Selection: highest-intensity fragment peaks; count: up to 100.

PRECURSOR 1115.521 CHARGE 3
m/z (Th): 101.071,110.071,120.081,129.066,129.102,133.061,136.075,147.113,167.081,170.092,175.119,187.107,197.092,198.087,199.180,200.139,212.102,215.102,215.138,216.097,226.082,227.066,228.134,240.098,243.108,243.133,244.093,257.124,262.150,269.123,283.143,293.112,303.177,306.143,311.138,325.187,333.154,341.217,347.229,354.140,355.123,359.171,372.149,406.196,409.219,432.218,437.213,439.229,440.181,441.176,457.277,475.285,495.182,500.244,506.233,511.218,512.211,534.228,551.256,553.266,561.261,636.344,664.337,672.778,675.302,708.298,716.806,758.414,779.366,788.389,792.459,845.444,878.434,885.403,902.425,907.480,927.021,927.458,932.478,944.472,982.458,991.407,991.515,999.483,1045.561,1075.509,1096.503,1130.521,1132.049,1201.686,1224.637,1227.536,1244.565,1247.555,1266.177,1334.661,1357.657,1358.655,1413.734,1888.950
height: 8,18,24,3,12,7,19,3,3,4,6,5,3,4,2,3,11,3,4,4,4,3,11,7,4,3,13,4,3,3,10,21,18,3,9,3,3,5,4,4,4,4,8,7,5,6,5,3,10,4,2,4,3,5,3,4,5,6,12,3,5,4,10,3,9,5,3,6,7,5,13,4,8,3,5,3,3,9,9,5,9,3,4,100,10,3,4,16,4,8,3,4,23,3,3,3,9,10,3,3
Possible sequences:
1. DQQSAFYEILN[Deamidated]M[Oxidation]PNLNEEQRN[Deamidated]GFIQSLK [65%]
2. DQQSAFYEILNM[Oxidation]PN[Deamidated]LNEEQRN[Deamidated]GFIQSLK [10%]
3. DQQSAFYEILNM[Oxidation]PNLN[Deamidated]EEQRN[Deamidated]GFIQSLK [10%]
4. other [15%]
Too few site-determining ions to place the modification firmly.
Explained peaks (first sequence): 101.071 -> imm. Q, 120.081 -> imm. F, 129.102 -> y(1)-H2O, 136.075 -> imm. Y, 147.113 -> y(1), 216.097 -> a(2), 226.082 -> b(2)-H2O, 227.066 -> b(2)-NH3, 244.093 -> b(2), 306.143 -> int SAF, 325.187 -> int PNL, 347.229 -> y(3), 354.140 -> b(3)-H2O, 355.123 -> b(3)-NH3, 372.149 -> b(3), 406.196 -> int YEI, 439.229 -> int PNLN, 440.181 -> int FYE, 441.176 -> b(4)-H2O, 457.277 -> y(4)-H2O, 475.285 -> y(4), 511.218 -> int AFYE, 512.211 -> b(5)-H2O, 553.266 -> int FYEI, 792.459 -> y(7), 907.480 -> y(8), 944.472 -> y(16)++, 1045.561 -> y(9)-H2O, 1075.509 -> y(18)++, 1132.049 -> y(19)++, 1334.661 -> y(22)++

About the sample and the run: Derived from Mus musculus. Sample details: strain: Fh1-/- clone 1 cell line; material: cells; genotype: Fh1 knockout; treatment: normal IgG pull-down; time: 48 hours culture; extract: RIME immunoprecipitation, on-bead tryptic digest. The protease used was trypsin. Setup: Q Exactive HF, HCD.